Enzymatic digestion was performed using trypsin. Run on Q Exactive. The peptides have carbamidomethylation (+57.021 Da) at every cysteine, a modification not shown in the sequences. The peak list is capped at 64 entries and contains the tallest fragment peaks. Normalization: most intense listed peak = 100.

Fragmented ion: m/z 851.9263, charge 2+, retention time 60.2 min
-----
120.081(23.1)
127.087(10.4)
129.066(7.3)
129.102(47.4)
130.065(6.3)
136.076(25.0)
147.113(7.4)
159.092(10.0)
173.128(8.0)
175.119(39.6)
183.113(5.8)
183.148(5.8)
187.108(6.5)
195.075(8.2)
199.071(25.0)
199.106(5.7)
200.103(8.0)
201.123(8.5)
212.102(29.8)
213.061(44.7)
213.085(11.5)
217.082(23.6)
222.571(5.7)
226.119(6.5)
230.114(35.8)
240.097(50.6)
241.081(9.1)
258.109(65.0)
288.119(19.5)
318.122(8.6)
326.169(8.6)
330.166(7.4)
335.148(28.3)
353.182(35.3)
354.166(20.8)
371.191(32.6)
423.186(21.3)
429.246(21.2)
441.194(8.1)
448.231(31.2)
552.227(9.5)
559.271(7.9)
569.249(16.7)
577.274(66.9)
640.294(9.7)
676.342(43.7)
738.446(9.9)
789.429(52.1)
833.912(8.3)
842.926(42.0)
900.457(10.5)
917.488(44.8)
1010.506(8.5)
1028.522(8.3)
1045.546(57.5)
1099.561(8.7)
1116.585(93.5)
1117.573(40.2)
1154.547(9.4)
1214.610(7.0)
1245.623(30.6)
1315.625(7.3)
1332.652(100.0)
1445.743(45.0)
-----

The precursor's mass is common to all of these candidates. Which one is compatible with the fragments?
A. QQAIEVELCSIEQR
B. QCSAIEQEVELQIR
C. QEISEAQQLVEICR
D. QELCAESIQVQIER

C (QEISEAQQLVEICR). How many b and y ions match? 1 for A, 1 for B, 14 for C and 5 for D.

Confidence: very strong
Ion assignments: IS-CO internal at 173.128 | y1 at 175.119 | IS-H2O internal at 183.113 | SE-H2O internal at 199.071 | AQ internal at 200.103 | IS internal at 201.123 | SE internal at 217.082 | a2 at 230.114 | b2-H2O at 240.097 | b2-NH3 at 241.081 | b2 at 258.109 | SEA internal at 288.119 | y2-NH3 at 318.122 | EIS internal at 330.166 | y2 at 335.148 | b3-H2O at 353.182 | b3-NH3 at 354.166 | b3 at 371.191 | b4-NH3 at 441.194 | y3 at 448.231 | y4-H2O at 559.271 | b5-H2O at 569.249 | y4 at 577.274 | b6-H2O at 640.294 | y5 at 676.342 | y6 at 789.429 | precursor-H2O 2+ at 842.926 | y7-NH3 at 900.457 | y7 at 917.488 | y8-NH3 at 1028.522 | y8 at 1045.546 | y9-NH3 at 1099.561 | y9 at 1116.585 | y10 at 1245.623 | y11-NH3 at 1315.625 | y11 at 1332.652 | y12 at 1445.743